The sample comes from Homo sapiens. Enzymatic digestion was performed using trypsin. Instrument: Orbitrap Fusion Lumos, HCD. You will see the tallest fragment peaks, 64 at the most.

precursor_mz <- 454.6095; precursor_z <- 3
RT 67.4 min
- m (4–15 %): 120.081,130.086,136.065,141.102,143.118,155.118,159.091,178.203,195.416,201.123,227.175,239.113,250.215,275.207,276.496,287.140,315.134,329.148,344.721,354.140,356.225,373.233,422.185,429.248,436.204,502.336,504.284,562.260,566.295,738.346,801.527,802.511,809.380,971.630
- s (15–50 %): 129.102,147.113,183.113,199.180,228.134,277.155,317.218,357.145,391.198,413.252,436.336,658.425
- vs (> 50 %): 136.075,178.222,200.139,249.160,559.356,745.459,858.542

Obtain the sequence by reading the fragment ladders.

Precursor: m/z 454.6095; charge: 3+; neutral mass: 1360.807 Da.

The y ladder begins at 19.018 (water plus a proton) and is read from the C-terminus:
y1 147.113: +128.095 = K
y3 317.218: +170.105 = perhaps A + V, or G + L/I (order unknown)
y? 559.356: +242.138 = perhaps E + L/I, or K + N (order unknown)
y? 658.425: +99.069 = V
y? 745.459: +87.034 = S
y? 858.542: +113.083 = L/I
y? 971.630: +113.088 = L/I
From: last y ion; to: whole peptide (MH+); difference: 390.18 = an unassigned stretch

Reading from the N-terminal end, the b series starts at a proton (1.007):
b2 228.134: +227.127 = perhaps A + R, or L/I + N, or Q + V (order unknown)
b3 391.198: +163.064 = Y
b4 504.284: +113.086 = L/I

Putting the steps together: {227.127}YLLSV{242.138}{170.105}K. This is not a full sequence. Leu and Ile weigh the same, so both are written L.

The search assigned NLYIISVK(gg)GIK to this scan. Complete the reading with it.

227.127 = NL (calculated 227.127)
242.138 = K(gg) (calculated 242.138)
170.105 = GI (calculated 170.106)
The whole peptide comes to 1360.808 Da, against 1360.807 measured.

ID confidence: firm
Fragment assignments:
129.102,y1-H2O
130.086,y1-NH3
136.075,imm. Y
147.113,y1
183.113,internal IS-H2O
199.180,internal II-CO
200.139,a2
201.123,internal IS
227.175,internal II
228.134,b2
249.160,internal LY-CO
277.155,internal LY
317.218,y3
373.233,y6(2+)
391.198,b3
413.252,internal K(gg)GI
429.248,internal SVK(gg)
504.284,b4
559.356,y4
658.425,y5
745.459,y6
858.542,y7
971.630,y8